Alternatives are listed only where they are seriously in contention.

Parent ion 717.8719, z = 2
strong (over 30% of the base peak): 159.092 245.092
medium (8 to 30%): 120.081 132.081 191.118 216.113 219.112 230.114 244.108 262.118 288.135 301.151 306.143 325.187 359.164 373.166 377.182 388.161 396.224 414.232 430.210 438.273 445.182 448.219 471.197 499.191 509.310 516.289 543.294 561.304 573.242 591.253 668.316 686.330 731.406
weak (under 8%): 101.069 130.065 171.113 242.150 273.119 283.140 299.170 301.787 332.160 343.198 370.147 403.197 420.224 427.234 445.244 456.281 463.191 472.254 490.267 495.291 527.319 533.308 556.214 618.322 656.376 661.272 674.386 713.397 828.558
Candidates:
* AFSAALLGIQGSGWG [high, 99%]
Molecular formula: C66H99N17O19
Theoretical neutral mass: 1433.7303 Da
Mass error: -0.7 ppm
Bond coverage: 10 of 14
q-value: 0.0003
Source protein: Superoxide dismutase (SMACR_03915, A0A8S9A464)
Position in protein: 147-161
Precursor neutral mass: 1433.729 Da
Termini: one end was not made by the enzyme
Residues whose order the peaks leave open: A1-F2, G11-G13, W14-G15
Peaks accounted for: 101.069 [imm(Q)]; 120.081 [imm(F)]; 159.092 [imm(W)]; 171.113 [internal LG]; 191.118 [a2+]; 219.112 [b2+]; 230.114 [internal SAA]; 242.150 [internal IQ]; 244.108 [y2-H2O+]; 262.118 [y2+]; 273.119 [internal QGS]; 288.135 [b3-H2O+]; 299.170 [internal GIQ]; 306.143 [b3+]; 343.198 [internal SAAL]; 377.182 [b4+]; 388.161 [y4-H2O+]; 420.224 [a5+]; 430.210 [b5-H2O+]; 445.182 [y5-H2O+]; 448.219 [b5+]; 463.191 [y5+]; 533.308 [a6+]; 543.294 [b6-H2O+]; 561.304 [b6+]; 573.242 [y6-H2O+]; 591.253 [y6+]; 656.376 [b7-H2O+]; 674.386 [b7+]; 686.330 [y7-H2O+]; 713.397 [b8-H2O+]; 731.406 [b8+]

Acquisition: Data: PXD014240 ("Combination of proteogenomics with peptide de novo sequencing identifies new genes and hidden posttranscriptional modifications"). The sample comes from Sordaria macrospora. Experimental condition: strain: R19027 (wild type); genotype: wild type; genome: PRJNA391581; material: mycelium; time: 7 days; medium: BMM liquid medium; method: trypsin digestion, pH 8. Enzyme used for proteolysis: trypsin.